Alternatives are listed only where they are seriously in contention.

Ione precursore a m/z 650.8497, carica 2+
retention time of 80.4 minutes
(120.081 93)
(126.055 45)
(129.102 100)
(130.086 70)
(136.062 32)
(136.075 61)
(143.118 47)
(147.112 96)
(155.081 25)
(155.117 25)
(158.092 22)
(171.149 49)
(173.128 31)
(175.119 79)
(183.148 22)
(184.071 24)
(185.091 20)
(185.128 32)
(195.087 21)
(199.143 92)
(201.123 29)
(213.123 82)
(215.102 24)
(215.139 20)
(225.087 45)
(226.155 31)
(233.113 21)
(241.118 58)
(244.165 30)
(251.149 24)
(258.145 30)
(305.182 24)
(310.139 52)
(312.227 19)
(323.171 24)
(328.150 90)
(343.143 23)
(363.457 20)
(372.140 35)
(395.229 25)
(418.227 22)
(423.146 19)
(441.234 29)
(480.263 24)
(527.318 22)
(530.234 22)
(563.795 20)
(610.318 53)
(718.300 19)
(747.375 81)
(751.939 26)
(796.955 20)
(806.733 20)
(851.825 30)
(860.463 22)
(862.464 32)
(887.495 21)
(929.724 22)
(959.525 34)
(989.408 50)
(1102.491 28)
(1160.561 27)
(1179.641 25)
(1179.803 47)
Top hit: [+26.0157]-VDSLLHGTFSAK
Chance of being right: 0.85
Calculated mass: 1299.6823 Da | Precursor mass error: +2.0 ppm | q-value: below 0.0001 | Source protein: tRNA (adenine(58)-N(1))-methyltransferase non-catalytic subunit TRM6 (TRMT6, Q9UJA5) | Protein's organism: Homo sapiens | Neutral mass: 1299.685 Da | Residues the ladder does not order: V1-D2, G7-F9, S10-A11
Peak identities: y1-H2O = 129.102, y1 = 147.112, imm. F = 120.081, b3 = 328.150, a2 = 213.123, y7 = 747.375, y1-NH3 = 130.086, b2 = 241.118, y6 = 610.318, b3-H2O = 310.139, y2-NH3 = 201.123, b4 = 441.234, y3 = 305.182, y8 = 860.463

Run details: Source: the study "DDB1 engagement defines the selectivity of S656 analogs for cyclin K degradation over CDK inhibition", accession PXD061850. The sample under study is from Homo sapiens. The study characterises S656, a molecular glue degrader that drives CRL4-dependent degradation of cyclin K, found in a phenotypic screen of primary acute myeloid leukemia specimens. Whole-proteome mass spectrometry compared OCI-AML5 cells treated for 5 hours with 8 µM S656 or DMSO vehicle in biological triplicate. Conditions of this sample: strain: OCI-AML5; material: cells. Proteins were subjected to digestion with trypsin. The spectra come from Q Exactive HF, and fragmentation was by HCD.